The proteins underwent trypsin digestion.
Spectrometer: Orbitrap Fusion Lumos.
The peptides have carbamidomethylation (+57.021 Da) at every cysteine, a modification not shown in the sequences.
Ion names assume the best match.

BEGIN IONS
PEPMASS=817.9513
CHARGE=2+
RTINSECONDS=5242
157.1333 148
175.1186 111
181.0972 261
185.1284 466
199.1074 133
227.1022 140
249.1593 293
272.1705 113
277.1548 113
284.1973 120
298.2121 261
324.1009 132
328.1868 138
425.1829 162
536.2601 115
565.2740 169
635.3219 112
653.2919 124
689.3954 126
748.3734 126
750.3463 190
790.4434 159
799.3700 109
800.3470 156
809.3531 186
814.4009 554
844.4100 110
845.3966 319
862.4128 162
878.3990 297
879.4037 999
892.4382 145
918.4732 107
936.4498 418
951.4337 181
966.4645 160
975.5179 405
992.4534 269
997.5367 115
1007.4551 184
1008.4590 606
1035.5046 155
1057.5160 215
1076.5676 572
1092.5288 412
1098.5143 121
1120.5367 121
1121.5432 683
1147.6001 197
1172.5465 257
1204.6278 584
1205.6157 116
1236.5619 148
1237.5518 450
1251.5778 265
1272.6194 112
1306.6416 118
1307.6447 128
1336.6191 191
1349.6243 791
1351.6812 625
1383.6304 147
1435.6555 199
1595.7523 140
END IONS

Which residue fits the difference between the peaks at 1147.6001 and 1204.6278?
For a gap of 57.0277, the match is glycine (G), with residue mass 57.0215.

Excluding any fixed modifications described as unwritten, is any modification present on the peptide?
Nope.

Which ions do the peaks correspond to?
{"689.3954": "y6", "790.4434": "y7", "975.5179": "y9", "1076.5676": "y10", "1147.6001": "y11", "1204.6278": "y12", "1351.6812": "y13", "185.1284": "b2", "284.1973": "b3", "157.1333": "a2"}

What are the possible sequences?
IAVFGATGQTGLCVLK [very strong, 99%]

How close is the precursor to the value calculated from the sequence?
Using the theoretical m/z of 817.9504, one obtains an error of +1.2 ppm.

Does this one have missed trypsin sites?
It has none.

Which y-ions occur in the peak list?
y6, y7, y9, y10, y11, y12 and y13.